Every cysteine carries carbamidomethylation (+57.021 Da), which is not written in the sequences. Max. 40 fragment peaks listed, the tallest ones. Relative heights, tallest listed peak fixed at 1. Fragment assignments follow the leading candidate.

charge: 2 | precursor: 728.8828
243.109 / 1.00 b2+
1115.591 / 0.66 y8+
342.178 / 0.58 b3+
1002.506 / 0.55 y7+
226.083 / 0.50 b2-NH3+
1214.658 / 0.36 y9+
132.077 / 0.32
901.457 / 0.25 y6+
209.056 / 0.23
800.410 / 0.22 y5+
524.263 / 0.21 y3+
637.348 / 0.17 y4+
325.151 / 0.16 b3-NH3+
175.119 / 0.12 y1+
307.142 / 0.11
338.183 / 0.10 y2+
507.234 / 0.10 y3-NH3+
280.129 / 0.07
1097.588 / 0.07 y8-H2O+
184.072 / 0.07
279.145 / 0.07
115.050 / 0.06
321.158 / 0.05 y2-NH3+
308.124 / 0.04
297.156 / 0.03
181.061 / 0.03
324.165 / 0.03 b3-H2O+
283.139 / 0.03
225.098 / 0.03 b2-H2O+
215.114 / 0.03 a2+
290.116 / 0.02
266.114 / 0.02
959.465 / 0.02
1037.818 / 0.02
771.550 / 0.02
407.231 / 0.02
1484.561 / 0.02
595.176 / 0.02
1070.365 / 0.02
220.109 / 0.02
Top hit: NQVLTTYIWYR (0.99)
Modified residues: none | Chemical formula: C69H101N17O18 | Calculated mass: 1455.7510 Da | Precursor mass error: -0.0 ppm | Share of listed intensity explained: 80% | Bond coverage: 9 of 10 | Protein match: 5-hydroxytryptamine receptor 3A (HTR3A, P46098) | Protein positions: 77-87 | Organism: Homo sapiens | Precursor neutral mass: 1455.751 Da | Residues whose order the peaks leave open: N1-Q2

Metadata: The material is from Homo sapiens. Proteolysis: trypsin. How were the ions fragmented? By HCD.